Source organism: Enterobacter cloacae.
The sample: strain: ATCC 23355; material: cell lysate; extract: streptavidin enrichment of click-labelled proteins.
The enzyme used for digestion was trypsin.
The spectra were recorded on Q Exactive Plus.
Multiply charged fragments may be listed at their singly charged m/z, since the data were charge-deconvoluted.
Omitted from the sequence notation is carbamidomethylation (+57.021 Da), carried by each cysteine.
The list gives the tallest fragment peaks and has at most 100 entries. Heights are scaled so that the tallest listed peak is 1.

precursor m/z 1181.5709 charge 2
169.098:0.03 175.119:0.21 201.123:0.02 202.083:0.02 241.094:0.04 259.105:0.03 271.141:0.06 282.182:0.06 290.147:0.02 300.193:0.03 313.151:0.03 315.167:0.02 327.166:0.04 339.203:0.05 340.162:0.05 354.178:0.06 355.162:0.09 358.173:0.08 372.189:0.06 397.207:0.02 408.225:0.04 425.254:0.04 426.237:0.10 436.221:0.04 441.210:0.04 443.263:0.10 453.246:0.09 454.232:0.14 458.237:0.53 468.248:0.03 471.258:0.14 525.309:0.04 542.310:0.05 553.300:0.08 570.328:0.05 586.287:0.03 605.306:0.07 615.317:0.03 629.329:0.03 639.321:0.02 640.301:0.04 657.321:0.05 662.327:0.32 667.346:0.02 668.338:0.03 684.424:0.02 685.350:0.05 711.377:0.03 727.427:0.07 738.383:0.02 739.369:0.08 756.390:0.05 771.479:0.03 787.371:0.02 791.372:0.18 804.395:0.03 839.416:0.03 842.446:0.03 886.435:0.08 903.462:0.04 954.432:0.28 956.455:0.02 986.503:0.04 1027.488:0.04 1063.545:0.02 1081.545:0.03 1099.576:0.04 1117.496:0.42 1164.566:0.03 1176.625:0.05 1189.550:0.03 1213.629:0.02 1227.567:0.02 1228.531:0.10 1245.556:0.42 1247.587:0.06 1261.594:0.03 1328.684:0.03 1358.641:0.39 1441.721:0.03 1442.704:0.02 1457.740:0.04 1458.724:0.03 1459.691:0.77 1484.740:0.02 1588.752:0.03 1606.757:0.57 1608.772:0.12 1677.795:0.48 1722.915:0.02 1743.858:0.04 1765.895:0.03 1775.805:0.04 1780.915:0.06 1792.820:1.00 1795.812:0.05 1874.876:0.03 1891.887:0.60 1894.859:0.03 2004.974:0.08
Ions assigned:
175.119 → y1 +R
290.147 → y2 +D
458.237 → y4 +PA
605.306 → y5 +F
662.327 → y6 +G
791.372 → y7 +E
954.432 → y8 +Y
1117.496 → y9 +Y
1245.556 → y10 +Q
1358.641 → y11 +L
1459.691 → y12 +T
1606.757 → y13 +F
1677.795 → y14 +A
1792.820 → y15 +D
1891.887 → y16 +V
2004.974 → y17 +L
271.141 → b3 +VGN
358.173 → b4 +S
471.258 → b5 +L
570.328 → b6 +V
685.350 → b7 +D
756.390 → b8 +A
903.462 → b9 +F
441.210 → y4-NH3
1228.531 → y10-NH3
1588.752 → y13-H2O
1775.805 → y15-NH3
1874.876 → y16-NH3
340.162 → b4-H2O
453.246 → b5-H2O
454.232 → b5-NH3
553.300 → b6-NH3
667.346 → b7-H2O
738.383 → b8-H2O
739.369 → b8-NH3
886.435 → b9-NH3
986.503 → b10-H2O
1099.576 → b11-H2O
443.263 → a5
169.098 → PA internal
201.123 → SL internal
202.083 → NS internal
241.094 → GNS-H2O internal
259.105 → GNS internal
282.182 → SLV-H2O internal
300.193 → SLV internal
315.167 → NSL internal
372.189 → GNSL internal
Call: VGNSLVDAFTLQYYEGFPADR
Est. probability: 0.99
Formula: C108H156N26O34
Calculated monoisotopic mass: 2361.1277 Da
Mass error: -0.2 ppm
Matched intensity: 80%
Cleavages seen: 17 of 20
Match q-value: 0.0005
Measured neutral mass: 2361.127 Da